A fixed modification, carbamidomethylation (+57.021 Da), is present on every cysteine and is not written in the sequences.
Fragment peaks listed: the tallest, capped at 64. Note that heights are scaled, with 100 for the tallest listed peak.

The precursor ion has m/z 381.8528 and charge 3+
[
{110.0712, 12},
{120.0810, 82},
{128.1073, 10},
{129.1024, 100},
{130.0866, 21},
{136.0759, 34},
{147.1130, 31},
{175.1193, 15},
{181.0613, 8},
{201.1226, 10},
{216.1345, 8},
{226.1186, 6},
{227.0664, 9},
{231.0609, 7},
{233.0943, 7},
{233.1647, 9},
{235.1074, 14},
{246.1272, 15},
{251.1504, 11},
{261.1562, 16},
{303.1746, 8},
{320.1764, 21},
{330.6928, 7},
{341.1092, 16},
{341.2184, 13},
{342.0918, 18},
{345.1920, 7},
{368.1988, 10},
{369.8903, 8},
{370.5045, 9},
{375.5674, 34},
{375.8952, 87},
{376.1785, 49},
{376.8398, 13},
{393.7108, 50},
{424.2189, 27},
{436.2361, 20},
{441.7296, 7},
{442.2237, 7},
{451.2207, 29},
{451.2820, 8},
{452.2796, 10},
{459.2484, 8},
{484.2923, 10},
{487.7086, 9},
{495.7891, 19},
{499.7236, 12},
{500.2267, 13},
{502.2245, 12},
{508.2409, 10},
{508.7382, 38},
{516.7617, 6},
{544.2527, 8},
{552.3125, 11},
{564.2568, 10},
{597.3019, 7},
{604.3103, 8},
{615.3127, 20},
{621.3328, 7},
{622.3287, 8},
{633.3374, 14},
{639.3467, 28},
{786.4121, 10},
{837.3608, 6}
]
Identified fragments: y1 147.1130, y2 261.1562, y3 424.2189, y4 552.3125, y5 639.3467, y5 2+ 320.1764, y6 786.4121, y6 2+ 393.7108, y7 2+ 451.2207, y8 2+ 508.2409, y1-H2O 129.1024, y1-NH3 130.0866, y5-H2O 621.3328, y7-H2O 2+ 442.2237, b3-NH3 341.1092, precursor-NH3 3+ 376.1785, internal SK 216.1345, internal FS 235.1074, F immonium 120.0810, Y immonium 136.0759
Candidates, best first:
1. QNDFSKYNK	confident
Chemical formula: C50H74N14O17
Calculated mass: 1142.5356 Da
Measured neutral mass: 1142.537 Da
Residues whose order the peaks leave open: none

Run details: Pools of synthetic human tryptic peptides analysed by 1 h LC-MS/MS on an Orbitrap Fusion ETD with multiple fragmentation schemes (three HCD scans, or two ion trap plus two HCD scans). Recorded for this sample: run type: standard. Fragmentation was done with HCD. The sample consists of synthetic peptides.